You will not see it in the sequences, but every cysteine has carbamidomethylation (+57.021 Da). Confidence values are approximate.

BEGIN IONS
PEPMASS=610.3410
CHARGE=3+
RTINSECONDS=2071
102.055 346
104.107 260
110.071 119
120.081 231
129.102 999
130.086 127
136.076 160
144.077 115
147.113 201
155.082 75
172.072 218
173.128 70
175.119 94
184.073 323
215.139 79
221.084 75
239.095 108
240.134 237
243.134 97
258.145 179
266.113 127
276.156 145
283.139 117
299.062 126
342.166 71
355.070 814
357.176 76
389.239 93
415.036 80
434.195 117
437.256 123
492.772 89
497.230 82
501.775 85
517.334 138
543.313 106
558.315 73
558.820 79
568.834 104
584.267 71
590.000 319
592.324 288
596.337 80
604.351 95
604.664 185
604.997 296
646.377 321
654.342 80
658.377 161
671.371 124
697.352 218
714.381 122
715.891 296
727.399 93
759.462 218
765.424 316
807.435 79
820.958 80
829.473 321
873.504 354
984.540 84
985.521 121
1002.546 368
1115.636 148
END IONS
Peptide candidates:
#1 [Carbamyl]-QKVDSLLENLEKIEK, probability 99%
Modified residues: carbamylation on the N-terminus
Chemical formula: C79H137N21O28
Theoretical neutral mass: 1827.9942 Da
Error: +3.8 ppm
Share of listed intensity explained: 64%
Order not shown by the fragments: S5-L6
Fragment ions: E immonium 102.06 | y1-H2O 129.10 | y1-NH3 130.09 | a1 144.08 | y1 147.11 | b1 172.07 | internal LE-CO 215.14 | internal LE 243.13 | y2-H2O 258.15 | y2 276.16 | b2-NH3 283.14 | internal LEN 357.18 | y3 389.24 | y7^2 437.26 | y8-H2O^2 492.77 | b4-NH3 497.23 | y8^2 501.78 | y4 517.33 | y9^2 558.32 | y9^2 isotope 558.82 | b5-NH3 584.27 | b10^2 592.32 | precursor-NH3^3 604.66 | precursor-NH3^3 isotope 605.00 | y5 646.38 | y11^2 658.38 | b6-NH3 697.35 | b6 714.38 | y12^2 715.89 | y6 759.46 | y13^2 765.42 | y14-NH3^2 820.96 | y14^2 829.47 | y7 873.50 | y8-H2O 984.54 | y8-NH3 985.52 | y8 1002.55 | y9 1115.64

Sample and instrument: Sample: Homo sapiens. Sample conditions: clinical group: histologically normal; time: fetal; material: ovary; extract: basic reversed-phase peptide fractionation; method: basic reversed-phase fractionation, LTQ Orbitrap Velos; fraction: 12. Digest: trypsin. The method of fragmentation was HCD.